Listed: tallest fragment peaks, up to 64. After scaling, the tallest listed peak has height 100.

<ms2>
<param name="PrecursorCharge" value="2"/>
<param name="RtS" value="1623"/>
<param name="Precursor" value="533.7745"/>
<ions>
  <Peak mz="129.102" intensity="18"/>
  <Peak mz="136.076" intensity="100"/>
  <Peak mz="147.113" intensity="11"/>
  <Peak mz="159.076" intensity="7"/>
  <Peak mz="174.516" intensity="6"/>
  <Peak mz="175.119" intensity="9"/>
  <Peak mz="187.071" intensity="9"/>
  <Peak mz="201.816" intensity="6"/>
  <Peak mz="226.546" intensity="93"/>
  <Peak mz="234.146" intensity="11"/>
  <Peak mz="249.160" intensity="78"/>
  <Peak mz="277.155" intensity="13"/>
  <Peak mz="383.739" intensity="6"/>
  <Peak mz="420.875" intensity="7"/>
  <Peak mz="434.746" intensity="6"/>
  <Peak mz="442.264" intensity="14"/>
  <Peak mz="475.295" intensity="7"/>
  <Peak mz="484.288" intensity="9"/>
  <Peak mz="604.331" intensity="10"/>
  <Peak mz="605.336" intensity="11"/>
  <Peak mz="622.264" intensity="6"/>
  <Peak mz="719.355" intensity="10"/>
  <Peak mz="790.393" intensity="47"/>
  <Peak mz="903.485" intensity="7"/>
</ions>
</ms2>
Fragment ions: 147.11 (y1), 475.30 (y4), 604.33 (y5), 719.36 (y6), 790.39 (y7), 903.49 (y8), 277.16 (b2), 129.10 (y1-H2O), 249.16 (a2), 159.08 (internal-AD-CO), 187.07 (internal-AD), 136.08 (imm. Y)
Possible sequences:
1. YIADETNLK: very high
Modifications: none; Elemental formula: C47H75N11O17; Monoisotopic mass: 1065.5342 Da; Explained intensity: 63%; Observed mass: 1065.534 Da; Residues the ladder does not order: T6-L8

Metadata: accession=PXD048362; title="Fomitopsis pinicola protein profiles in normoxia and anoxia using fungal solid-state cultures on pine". The sample was obtained from Fomitopsis pinicola. The peptides come from proteins digested with trypsin. Data acquired on Orbitrap Exploris 480.